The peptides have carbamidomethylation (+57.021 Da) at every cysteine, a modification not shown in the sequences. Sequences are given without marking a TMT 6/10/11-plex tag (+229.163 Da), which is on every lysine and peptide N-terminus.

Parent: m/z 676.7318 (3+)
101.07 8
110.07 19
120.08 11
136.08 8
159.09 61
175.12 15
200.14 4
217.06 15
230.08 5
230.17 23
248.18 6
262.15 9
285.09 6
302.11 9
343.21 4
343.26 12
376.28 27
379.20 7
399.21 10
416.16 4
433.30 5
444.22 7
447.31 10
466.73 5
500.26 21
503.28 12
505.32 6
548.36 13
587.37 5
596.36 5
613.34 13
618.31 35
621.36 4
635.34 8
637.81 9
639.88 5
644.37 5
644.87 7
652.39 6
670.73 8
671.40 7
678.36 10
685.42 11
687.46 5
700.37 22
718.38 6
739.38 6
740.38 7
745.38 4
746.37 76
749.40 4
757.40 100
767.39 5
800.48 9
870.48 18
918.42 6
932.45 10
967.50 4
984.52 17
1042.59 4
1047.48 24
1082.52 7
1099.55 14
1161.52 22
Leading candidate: TQVLELETSLHTAK (90%)
Modified residues: only the fixed ones; Chemical formula: C84[13C]8H156N20[15N]2O28; Calculated mass: 2027.1669 Da; Precursor error: +3.3 ppm; Bonds covered: 6 of 13; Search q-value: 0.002; Precursor neutral mass: 2027.174 Da
Identified fragments:
376.28,y1
230.17,whole tag
110.07,imm. H
548.36,y3
685.42,y4
447.31,y2
800.48,b5
101.07,imm. Q
670.73,parent-H2O^3
343.21,y4^2
1042.59,b7
Further peaks fit a co-eluting peptide: ICDQWDNLGSLTHSR (3+, m/z 677.67): y1 175.12, y2 262.15, y3 399.21, y4 500.26, b2 503.28, y5 613.34, b3 618.31, y6 700.37, b4 746.37, y7 757.40, y8 870.48, b5 932.45, y9 984.52, b6 1047.48, y10 1099.55, b7 1161.52

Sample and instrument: The sample is from Rattus norvegicus. Recorded for this sample: material: adenohypophysis; multiplexed conditions: negative control and GnRH (gonadorelin) treated. Enzyme: trypsin. Precursors were fragmented using HCD; instrument: Q Exactive HF.